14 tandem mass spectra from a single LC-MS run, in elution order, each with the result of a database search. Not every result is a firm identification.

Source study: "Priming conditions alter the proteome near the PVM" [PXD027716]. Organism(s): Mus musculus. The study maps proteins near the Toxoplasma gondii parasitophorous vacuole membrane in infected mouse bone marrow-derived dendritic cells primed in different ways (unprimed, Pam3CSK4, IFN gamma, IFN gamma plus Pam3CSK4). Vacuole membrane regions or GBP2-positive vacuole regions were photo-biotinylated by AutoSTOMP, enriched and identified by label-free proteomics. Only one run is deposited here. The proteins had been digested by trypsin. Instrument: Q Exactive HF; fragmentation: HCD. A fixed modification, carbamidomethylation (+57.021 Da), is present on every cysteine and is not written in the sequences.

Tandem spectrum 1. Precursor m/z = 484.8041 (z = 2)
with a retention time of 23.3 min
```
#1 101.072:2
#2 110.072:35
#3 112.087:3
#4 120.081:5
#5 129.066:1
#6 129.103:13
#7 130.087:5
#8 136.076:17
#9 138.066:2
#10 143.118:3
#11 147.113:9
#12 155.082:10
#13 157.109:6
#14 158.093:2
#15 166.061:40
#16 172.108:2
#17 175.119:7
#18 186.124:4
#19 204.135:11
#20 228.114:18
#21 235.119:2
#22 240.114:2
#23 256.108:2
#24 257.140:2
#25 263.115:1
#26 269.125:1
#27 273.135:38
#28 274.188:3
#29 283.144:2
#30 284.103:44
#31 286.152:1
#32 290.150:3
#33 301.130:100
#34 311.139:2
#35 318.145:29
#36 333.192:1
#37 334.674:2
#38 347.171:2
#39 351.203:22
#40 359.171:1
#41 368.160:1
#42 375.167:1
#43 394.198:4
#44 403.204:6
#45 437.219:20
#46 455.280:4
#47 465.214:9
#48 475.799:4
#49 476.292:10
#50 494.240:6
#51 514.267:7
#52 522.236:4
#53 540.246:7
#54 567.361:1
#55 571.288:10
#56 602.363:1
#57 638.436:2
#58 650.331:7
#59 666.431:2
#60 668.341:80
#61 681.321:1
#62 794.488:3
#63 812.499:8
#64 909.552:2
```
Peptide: RPILSVQR
How sure: probable
Intensity explained: 8%
Assignments: 101.072 [imm Q], 112.087 [imm R-NH3], 157.109 [y1-H2O], 158.093 [y1-NH3], 175.119 [y1], 286.152 [y2-NH3], 475.799 [precursor-H2O++], 476.292 [precursor-NH3++], 567.361 [b5], 602.363 [y5], 638.436 [a6], 666.431 [b6], 794.488 [b7], 812.499 [y7]
Probable co-eluting peptide: YHPGYFGK (2+), giving 147.113 [y1], 204.135 [y2], 301.130 [b2], 351.203 [y3], 514.267 [y4], 571.288 [y5], 668.341 [y6]

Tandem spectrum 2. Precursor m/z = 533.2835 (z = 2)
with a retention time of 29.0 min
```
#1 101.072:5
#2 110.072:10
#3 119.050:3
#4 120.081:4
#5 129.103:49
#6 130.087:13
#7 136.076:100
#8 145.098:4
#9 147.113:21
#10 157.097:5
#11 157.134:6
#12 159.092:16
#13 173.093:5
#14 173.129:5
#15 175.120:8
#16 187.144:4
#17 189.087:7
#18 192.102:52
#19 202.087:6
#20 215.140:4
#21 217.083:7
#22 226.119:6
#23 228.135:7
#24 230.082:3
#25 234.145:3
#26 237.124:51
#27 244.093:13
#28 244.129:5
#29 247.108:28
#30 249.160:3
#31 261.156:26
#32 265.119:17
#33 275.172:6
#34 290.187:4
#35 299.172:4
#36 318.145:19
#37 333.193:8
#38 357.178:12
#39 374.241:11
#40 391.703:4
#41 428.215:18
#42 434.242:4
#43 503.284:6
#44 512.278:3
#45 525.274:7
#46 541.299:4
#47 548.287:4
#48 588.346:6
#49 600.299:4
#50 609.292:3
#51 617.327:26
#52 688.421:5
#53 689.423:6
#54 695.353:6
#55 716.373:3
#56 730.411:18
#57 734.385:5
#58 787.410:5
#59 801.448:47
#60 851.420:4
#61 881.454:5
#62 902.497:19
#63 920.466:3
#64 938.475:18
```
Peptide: YTAINEINK
How sure: secure
Intensity explained: 66%
Assignments: 129.103 [y1-H2O], 130.087 [y1-NH3], 136.076 [imm Y], 145.098 [int(TA-CO)], 147.113 [y1], 173.093 [int(TA)], 228.135 [int(IN)], 237.124 [a2], 244.093 [int(NE)], 244.129 [y2-NH3], 247.108 [b2-H2O], 261.156 [y2], 265.119 [b2], 299.172 [int(AIN)], 318.145 [b3-H2O], 357.178 [int(INE)], 374.241 [y3], 428.215 [int(AINE)], 503.284 [y4], 600.299 [y5-NH3], 617.327 [y5], 730.411 [y6], 801.448 [y7], 902.497 [y8]

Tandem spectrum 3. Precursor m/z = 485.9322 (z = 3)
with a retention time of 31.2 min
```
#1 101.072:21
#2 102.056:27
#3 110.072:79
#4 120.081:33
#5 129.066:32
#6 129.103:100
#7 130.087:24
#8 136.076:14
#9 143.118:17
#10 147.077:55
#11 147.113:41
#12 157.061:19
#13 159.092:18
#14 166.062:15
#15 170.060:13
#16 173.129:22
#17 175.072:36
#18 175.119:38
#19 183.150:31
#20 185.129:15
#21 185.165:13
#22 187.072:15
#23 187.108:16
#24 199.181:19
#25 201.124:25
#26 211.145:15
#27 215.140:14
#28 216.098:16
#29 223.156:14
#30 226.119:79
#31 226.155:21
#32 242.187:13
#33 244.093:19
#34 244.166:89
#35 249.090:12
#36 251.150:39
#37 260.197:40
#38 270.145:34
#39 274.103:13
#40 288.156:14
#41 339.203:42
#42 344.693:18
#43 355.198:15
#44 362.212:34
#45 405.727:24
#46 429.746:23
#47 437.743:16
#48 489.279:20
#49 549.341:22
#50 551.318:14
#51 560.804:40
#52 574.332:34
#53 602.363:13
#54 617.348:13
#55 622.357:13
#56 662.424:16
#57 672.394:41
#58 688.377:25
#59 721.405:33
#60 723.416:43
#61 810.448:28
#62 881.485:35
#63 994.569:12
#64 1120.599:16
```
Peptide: SSSSLLASPSHIAAK
How sure: probable
Intensity explained: 37%
Assignments: 110.072 [imm H], 129.103 [y1-H2O], 130.087 [y1-NH3], 147.077 [a2], 147.113 [y1], 157.061 [b2-H2O], 175.072 [b2], 201.124 [y2-NH3], 244.093 [b3-H2O], 270.145 [int(SSL-H2O)], 288.156 [int(SSL)], 362.212 [y7++], 405.727 [y8++], 489.279 [y10-NH3++], 723.416 [y7], 810.448 [y8], 881.485 [y9], 994.569 [y10]

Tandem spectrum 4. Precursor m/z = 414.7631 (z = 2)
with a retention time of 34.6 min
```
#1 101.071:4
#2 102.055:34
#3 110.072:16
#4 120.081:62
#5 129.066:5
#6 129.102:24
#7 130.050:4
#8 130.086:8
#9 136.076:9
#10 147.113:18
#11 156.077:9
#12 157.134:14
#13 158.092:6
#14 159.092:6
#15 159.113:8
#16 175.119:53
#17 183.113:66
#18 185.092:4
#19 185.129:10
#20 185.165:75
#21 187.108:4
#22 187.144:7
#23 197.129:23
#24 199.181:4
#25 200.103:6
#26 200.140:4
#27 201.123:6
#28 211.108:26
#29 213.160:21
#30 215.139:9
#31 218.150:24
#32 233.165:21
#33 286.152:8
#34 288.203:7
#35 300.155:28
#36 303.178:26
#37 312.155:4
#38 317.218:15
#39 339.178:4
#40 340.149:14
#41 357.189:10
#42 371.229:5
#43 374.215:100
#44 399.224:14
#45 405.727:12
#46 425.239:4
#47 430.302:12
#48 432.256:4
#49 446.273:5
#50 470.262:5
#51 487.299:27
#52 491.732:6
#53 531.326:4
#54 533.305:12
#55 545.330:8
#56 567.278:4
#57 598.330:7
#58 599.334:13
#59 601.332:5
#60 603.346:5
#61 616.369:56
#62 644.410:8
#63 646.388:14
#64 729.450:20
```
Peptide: VLADIVAK
How sure: secure
Intensity explained: 32%
Assignments: 129.102 [y1-H2O], 130.086 [y1-NH3], 147.113 [y1], 185.165 [a2], 200.140 [y2-H2O], 201.123 [y2-NH3], 213.160 [b2], 218.150 [y2], 300.155 [int(LAD)], 317.218 [y3], 371.229 [a4], 399.224 [b4], 430.302 [y4], 545.330 [y5], 616.369 [y6], 729.450 [y7]

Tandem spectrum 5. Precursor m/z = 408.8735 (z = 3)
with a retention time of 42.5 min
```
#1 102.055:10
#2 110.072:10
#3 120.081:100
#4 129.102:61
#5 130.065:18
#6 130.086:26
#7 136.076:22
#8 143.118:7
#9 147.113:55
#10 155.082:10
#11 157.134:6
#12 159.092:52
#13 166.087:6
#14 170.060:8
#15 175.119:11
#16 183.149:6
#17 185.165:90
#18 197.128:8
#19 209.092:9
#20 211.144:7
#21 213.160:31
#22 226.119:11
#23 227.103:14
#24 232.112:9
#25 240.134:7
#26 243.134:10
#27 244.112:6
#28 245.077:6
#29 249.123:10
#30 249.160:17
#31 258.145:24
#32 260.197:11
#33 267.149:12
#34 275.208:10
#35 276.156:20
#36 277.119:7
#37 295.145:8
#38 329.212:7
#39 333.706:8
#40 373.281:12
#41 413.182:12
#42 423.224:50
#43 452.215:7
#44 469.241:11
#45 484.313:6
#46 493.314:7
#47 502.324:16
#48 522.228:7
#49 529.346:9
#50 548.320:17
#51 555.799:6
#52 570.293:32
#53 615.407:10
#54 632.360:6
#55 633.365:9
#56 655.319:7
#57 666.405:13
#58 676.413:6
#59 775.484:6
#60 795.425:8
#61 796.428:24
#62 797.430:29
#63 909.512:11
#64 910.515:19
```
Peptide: NKPEWFFEK
How sure: secure
Intensity explained: 44%
Assignments: 102.055 [imm E], 120.081 [imm F], 129.102 [y1-H2O], 130.086 [y1-NH3], 147.113 [y1], 159.092 [imm W], 226.119 [b2-NH3], 258.145 [y2-H2O], 276.156 [y2], 413.182 [int(PEW)], 423.224 [y3], 452.215 [b4-NH3], 469.241 [b4], 570.293 [y4], 655.319 [b5]

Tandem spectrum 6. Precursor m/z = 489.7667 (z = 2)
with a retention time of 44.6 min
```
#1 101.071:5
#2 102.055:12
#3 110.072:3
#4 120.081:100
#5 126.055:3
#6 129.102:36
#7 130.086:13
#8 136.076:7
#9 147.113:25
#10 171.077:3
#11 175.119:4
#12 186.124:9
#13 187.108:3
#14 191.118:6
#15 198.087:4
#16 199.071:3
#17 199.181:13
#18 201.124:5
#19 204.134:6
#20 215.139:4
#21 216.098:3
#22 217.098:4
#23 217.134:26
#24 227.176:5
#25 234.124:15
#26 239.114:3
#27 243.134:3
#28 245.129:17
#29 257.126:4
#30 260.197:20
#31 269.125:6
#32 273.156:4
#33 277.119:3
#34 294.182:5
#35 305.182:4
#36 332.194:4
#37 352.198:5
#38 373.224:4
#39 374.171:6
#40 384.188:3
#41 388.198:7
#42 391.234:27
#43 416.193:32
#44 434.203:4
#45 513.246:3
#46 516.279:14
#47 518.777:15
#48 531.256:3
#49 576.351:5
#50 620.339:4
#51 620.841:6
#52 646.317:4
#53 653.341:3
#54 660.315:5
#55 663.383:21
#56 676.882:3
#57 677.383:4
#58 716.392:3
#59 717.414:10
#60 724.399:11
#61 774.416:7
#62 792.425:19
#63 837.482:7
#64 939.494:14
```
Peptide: NFGDLATIK
How sure: probable
Intensity explained: 34%
Assignments: 120.081 [imm F], 129.102 [y1-H2O], 130.086 [y1-NH3], 147.113 [y1], 234.124 [a2], 260.197 [y2], 717.414 [y7]
Probable co-eluting peptide: QSAFPFESGKPFK (3+), giving 216.098 [b2], 294.182 [y2], 391.234 [y3], 434.203 [b4], 531.256 [b5], 576.351 [y5], 663.383 [y6], 792.425 [y7], 939.494 [y8]

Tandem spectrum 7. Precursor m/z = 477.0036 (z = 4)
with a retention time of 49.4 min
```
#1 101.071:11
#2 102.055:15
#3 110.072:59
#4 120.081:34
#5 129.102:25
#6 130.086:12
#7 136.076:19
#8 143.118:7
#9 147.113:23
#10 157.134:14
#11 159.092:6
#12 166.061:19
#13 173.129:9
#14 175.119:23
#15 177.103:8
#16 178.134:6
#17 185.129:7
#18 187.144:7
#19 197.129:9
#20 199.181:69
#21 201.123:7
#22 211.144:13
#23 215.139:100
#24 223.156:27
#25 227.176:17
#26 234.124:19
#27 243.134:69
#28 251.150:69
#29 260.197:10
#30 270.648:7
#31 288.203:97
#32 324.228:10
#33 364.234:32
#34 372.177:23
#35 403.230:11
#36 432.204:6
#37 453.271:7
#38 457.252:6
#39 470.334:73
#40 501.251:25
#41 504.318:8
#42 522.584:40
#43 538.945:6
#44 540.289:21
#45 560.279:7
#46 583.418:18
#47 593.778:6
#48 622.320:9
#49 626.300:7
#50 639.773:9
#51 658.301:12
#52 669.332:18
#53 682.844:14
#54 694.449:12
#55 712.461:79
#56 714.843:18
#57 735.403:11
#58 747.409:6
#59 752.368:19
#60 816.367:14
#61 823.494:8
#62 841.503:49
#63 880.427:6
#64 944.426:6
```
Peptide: LLLHLEELQM[+15.9949]EHDIR
How sure: secure
Intensity explained: 39%
Assignments: 101.071 [imm Q], 102.055 [imm E], 110.072 [imm H], 175.119 [y1], 199.181 [a2], 227.176 [b2], 270.648 [y4++], 288.203 [y2], 364.234 [int(LLH)], 372.177 [int(LEE)], 403.230 [y3], 522.584 [y12+++], 540.289 [y4], 560.279 [y13+++], 593.778 [y9++], 626.300 [y10-CH4SO++], 658.301 [y10++], 669.332 [y5], 682.844 [y11-CH4SO++], 714.843 [y11++], 752.368 [y6-CH4SO], 816.367 [y6], 880.427 [y7-CH4SO], 944.426 [y7]

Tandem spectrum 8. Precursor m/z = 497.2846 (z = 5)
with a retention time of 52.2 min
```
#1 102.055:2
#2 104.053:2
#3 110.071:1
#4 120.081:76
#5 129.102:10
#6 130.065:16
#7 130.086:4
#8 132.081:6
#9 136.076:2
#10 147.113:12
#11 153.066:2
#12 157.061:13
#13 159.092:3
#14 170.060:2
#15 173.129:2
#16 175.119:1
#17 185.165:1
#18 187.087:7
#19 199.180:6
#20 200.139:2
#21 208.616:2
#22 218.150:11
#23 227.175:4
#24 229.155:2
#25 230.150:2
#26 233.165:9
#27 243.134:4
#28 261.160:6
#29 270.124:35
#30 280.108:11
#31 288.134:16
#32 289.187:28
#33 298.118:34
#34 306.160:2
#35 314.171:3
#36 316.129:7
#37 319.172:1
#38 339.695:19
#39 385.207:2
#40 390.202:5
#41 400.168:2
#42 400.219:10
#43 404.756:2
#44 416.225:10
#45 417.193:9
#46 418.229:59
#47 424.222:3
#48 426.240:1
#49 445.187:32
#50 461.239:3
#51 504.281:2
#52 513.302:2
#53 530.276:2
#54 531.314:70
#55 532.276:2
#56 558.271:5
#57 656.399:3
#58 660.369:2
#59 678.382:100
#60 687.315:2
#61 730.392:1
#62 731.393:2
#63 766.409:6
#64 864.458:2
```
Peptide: TKIEGLDIHFIHVKPPQLPSGR
How sure: probable
Intensity explained: 24%
Assignments: 102.055 [imm E], 110.071 [imm H], 120.081 [imm F], 175.119 [y1], 208.616 [y4++], 230.150 [b2], 319.172 [y3], 416.225 [y4], 426.240 [y8++], 504.281 [b9++], 531.314 [y10-NH3++]
Probable co-eluting peptide: EWFLEAAK (2+), giving 147.113 [y1], 218.150 [y2], 289.187 [y3], 316.129 [b2], 418.229 [y4], 678.382 [y6], 864.458 [y7]

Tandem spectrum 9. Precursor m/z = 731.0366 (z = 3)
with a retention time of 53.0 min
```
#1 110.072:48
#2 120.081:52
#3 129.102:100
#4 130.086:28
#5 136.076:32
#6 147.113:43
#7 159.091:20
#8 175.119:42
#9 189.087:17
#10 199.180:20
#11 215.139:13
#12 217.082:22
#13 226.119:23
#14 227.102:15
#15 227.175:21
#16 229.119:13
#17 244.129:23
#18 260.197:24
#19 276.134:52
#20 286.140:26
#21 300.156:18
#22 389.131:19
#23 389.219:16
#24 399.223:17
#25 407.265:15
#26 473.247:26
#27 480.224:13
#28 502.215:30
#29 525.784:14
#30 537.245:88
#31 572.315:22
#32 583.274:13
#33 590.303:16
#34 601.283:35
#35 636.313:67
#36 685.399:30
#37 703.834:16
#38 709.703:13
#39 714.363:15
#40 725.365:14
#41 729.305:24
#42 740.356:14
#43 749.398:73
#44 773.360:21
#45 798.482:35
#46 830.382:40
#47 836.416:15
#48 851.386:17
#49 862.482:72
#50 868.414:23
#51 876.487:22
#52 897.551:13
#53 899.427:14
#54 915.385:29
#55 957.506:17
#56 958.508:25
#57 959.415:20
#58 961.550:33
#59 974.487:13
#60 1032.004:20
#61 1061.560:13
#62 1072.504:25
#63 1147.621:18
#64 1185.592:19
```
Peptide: KDLVSIEHQELM[+15.9949]DTEFLK
How sure: secure
Intensity explained: 29%
Assignments: 110.072 [imm H], 120.081 [imm F], 129.102 [y1-H2O], 130.086 [y1-NH3], 147.113 [y1], 226.119 [b2-H2O], 227.102 [b2-NH3], 244.129 [b2], 260.197 [y2], 407.265 [y3], 525.784 [b9++], 590.303 [b10++], 703.834 [y11++], 709.703 [precursor-CH4SO+++], 725.365 [precursor-NH3+++], 836.416 [y14-CH4SO++], 868.414 [y14++], 974.487 [y16++], 1032.004 [y17++]

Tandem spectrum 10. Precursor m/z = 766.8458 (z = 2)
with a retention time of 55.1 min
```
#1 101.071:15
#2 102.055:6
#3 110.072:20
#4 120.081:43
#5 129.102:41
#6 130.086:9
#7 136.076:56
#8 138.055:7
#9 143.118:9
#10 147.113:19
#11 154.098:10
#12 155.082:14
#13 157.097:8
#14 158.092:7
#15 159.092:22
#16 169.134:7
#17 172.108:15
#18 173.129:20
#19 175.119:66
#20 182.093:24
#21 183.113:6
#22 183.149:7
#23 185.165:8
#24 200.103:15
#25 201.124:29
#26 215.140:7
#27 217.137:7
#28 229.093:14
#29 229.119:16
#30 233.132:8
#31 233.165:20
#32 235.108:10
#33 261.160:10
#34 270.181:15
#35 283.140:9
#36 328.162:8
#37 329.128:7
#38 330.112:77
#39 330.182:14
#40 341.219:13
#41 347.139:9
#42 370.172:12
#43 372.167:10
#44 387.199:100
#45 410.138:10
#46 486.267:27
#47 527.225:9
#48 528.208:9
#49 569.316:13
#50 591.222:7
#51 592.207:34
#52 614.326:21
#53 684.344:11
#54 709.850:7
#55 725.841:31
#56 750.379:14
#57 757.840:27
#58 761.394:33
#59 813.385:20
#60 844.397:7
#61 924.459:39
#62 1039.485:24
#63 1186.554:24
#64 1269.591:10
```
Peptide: QAM[+15.9949]FDYFQVPDR
How sure: secure
Intensity explained: 58%
Assignments: 101.071 [a1], 120.081 [imm F], 136.076 [imm Y], 158.092 [y1-NH3], 172.108 [a2], 175.119 [y1], 182.093 [b2-H2O], 200.103 [b2], 283.140 [b3-CH4SO], 329.128 [b3-H2O], 330.112 [b3-NH3], 347.139 [b3], 370.172 [y3-NH3], 387.199 [y3], 410.138 [int(M[+15.9949]FD)], 486.267 [y4], 591.222 [b5-H2O], 592.207 [b5-NH3], 614.326 [y5], 757.840 [precursor-H2O++], 761.394 [y6], 924.459 [y7], 1039.485 [y8], 1186.554 [y9], 1269.591 [y10-CH4SO]

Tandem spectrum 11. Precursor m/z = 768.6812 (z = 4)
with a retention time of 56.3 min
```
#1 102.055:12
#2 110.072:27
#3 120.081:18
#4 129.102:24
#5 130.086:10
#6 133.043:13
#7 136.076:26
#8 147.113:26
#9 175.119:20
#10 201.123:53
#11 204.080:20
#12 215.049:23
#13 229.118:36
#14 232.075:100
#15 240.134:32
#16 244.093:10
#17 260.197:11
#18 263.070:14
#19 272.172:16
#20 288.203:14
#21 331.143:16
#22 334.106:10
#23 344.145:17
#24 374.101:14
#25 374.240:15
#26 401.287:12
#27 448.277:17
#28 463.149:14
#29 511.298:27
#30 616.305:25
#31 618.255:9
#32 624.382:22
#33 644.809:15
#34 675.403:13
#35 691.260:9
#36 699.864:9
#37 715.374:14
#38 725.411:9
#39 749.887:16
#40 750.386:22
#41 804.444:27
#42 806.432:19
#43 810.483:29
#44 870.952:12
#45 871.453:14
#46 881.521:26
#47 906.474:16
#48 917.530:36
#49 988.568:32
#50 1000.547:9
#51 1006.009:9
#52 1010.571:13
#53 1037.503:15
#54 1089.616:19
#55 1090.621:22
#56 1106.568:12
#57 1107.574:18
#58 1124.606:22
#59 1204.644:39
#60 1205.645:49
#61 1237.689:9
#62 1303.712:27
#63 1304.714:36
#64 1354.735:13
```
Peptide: RPEKPVLQGLTFTLHPGTVTALVGPNGSGK
How sure: uncertain
Assignments: 102.055 [imm E], 110.072 [imm H], 120.081 [imm F], 129.102 [y1-H2O], 130.086 [y1-NH3], 147.113 [y1], 511.298 [b4], 616.305 [y7], 715.374 [y8], 725.411 [b13-H2O++], 1000.547 [y11], 1354.735 [y15]
Probable co-eluting peptide: ACVDTALENLSTLK (2+), giving 232.075 [b2], 260.197 [y2], 331.143 [b3], 448.277 [y4], 618.255 [b6], 675.403 [y6], 804.444 [y7], 917.530 [y8], 988.568 [y9], 1089.616 [y10], 1204.644 [y11], 1303.712 [y12]

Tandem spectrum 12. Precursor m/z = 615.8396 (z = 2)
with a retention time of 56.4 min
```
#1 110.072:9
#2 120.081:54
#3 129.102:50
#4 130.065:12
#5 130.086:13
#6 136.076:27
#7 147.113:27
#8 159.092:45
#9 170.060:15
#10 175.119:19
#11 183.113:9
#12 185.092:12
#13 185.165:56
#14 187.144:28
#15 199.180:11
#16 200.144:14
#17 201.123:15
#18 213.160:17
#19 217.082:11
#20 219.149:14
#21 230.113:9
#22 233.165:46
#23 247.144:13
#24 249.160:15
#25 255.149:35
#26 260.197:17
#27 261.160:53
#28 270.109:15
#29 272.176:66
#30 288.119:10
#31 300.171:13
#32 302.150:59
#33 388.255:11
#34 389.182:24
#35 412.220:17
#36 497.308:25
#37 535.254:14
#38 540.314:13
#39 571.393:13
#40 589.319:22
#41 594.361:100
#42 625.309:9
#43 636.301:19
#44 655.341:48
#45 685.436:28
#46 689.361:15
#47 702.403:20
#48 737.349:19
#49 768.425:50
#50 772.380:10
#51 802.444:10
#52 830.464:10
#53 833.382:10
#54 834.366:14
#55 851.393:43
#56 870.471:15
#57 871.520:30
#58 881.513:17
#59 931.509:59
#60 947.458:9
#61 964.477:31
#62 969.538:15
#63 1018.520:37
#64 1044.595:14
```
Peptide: WLTQIAELEK
How sure: secure
Intensity explained: 21%
Assignments: 129.102 [y1-H2O], 130.086 [y1-NH3], 147.113 [y1], 159.092 [imm W], 272.176 [a2], 300.171 [b2], 589.319 [y5], 702.403 [y6], 830.464 [y7], 931.509 [y8], 1044.595 [y9]
Probable co-eluting peptide: DLKPSNLLLNTTCDLK (3+), giving 260.197 [y2], 535.254 [y4], 636.301 [y5], 655.341 [b6], 737.349 [y6], 768.425 [b7], 851.393 [y7], 881.513 [b8], 964.477 [y8]

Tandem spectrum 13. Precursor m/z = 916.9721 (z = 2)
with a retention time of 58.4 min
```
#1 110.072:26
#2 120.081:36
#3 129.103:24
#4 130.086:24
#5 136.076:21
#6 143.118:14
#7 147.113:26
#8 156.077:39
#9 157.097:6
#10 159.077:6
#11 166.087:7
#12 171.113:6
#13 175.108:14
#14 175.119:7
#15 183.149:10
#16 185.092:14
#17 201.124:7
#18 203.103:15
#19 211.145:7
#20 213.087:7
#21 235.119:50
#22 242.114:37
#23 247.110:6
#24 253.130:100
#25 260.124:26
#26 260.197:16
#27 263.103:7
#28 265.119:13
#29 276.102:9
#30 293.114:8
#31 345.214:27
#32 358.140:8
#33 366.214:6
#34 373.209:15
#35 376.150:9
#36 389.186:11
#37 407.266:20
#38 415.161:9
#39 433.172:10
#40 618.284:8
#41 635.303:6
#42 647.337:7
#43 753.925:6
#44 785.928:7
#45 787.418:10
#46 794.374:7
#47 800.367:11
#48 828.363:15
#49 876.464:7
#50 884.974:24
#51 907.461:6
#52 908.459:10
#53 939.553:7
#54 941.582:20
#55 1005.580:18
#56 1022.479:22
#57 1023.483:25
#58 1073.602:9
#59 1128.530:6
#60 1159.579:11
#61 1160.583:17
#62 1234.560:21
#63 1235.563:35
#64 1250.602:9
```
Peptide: FDLSNNHPLGM[+15.9949]AIFLK
How sure: probable
Intensity explained: 30%
Assignments: 110.072 [imm H], 120.081 [imm F], 129.103 [y1-H2O], 130.086 [y1-NH3], 147.113 [y1], 260.197 [y2], 263.103 [b2], 276.102 [int(GM[+15.9949]A)], 389.186 [int(LGM[+15.9949]A)], 407.266 [y3], 753.925 [y14-CH4SO++], 785.928 [y14++], 800.367 [a7], 828.363 [b7], 884.974 [precursor-CH4SO++], 908.459 [precursor-NH3++], 941.582 [y9-CH4SO], 1005.580 [y9]

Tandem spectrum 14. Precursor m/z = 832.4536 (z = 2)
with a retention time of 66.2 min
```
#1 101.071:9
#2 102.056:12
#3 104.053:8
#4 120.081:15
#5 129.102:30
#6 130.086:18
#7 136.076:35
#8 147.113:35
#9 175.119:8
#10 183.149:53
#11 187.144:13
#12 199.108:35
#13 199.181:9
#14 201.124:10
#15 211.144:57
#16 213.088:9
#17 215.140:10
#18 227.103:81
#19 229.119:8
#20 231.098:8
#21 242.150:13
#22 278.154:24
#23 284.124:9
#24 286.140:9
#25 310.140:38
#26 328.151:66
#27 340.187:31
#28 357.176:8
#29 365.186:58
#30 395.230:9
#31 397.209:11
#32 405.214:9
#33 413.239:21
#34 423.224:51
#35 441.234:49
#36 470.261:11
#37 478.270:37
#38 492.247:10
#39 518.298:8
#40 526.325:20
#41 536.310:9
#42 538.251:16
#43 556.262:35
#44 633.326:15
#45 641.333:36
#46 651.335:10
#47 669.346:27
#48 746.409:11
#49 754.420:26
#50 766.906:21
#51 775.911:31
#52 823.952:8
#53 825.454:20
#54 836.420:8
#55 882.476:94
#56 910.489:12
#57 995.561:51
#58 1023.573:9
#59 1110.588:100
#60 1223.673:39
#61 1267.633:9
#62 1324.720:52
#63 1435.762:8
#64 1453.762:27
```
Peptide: LPETIDLGALYLSMK
How sure: secure
Intensity explained: 89%
Assignments: 102.056 [imm E], 104.053 [imm M], 129.102 [y1-H2O], 130.086 [y1-NH3], 136.076 [imm Y], 147.113 [y1], 183.149 [a2], 187.144 [int(TI-CO)], 199.108 [int(PE-CO)], 201.124 [int(LS)], 211.144 [b2], 213.088 [int(ET-H2O)], 215.140 [int(TI)], 227.103 [int(PE)], 229.119 [int(ID)], 231.098 [int(ET)], 242.150 [int(LGA)], 278.154 [y2], 286.140 [int(DLG)], 310.140 [int(PET-H2O)], 328.151 [int(PET)], 340.187 [b3], 357.176 [int(DLGA)], 365.186 [y3], 405.214 [int(GALY)], 413.239 [a4], 423.224 [b4-H2O], 441.234 [b4], 478.270 [y4], 536.310 [b5-H2O], 556.262 [int(PETID)], 641.333 [y5], 651.335 [b6-H2O], 669.346 [b6], 754.420 [y6], 766.906 [y14-H2O++], 775.911 [y14++], 825.454 [y7], 882.476 [y8], 910.489 [b9], 995.561 [y9], 1023.573 [b10], 1110.588 [y10], 1223.673 [y11], 1324.720 [y12], 1435.762 [y13-H2O], 1453.762 [y13]